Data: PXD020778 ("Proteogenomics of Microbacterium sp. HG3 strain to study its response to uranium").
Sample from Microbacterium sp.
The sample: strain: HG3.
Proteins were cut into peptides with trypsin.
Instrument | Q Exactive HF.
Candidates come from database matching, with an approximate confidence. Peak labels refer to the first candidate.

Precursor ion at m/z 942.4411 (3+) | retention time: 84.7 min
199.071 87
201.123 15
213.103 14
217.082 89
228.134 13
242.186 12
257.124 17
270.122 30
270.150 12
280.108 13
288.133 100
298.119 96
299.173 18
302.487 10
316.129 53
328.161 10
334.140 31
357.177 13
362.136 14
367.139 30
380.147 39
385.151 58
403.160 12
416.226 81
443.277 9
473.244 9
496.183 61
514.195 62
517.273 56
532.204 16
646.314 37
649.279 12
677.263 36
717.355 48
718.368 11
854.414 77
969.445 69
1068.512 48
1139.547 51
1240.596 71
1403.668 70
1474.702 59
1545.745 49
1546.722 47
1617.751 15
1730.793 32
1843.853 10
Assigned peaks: 416.226 [y4], 517.273 [y5 +T], 646.314 [y6 +E], 717.355 [y7 +A], 854.414 [y8 +H], 969.445 [y9 +D], 1068.512 [y10 +V], 1139.547 [y11 +A], 1240.596 [y12 +T], 1403.668 [y13 +Y], 1474.702 [y14 +A], 1545.745 [y15 +A], 1730.793 [y17 +NA], 316.129 [b2 +EW], 403.160 [b3 +S], 532.204 [b4 +E], 298.119 [b2-H2O], 385.151 [b3-H2O], 514.195 [b4-H2O], 677.263 [b5-H2O], 288.133 [a2], 199.071 [int. SE-H2O], 201.123 [int. TV], 217.082 [int. SE], 228.134 [int. IN], 257.124 [int. NAA], 299.173 [int. INA], 328.161 [int. NAAA], 362.136 [int. SEY-H2O], 380.147 [int. SEY]
Peptide: EWSEYSTVINAAAYTAVDHAETPSGR
Assignment confidence: firm
Precursor mass error: +2.6 ppm
Bonds covered: 16 of 25
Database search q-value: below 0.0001
Order taken from the database: E1-W2, Y5-I9, N10-A11, P23-R26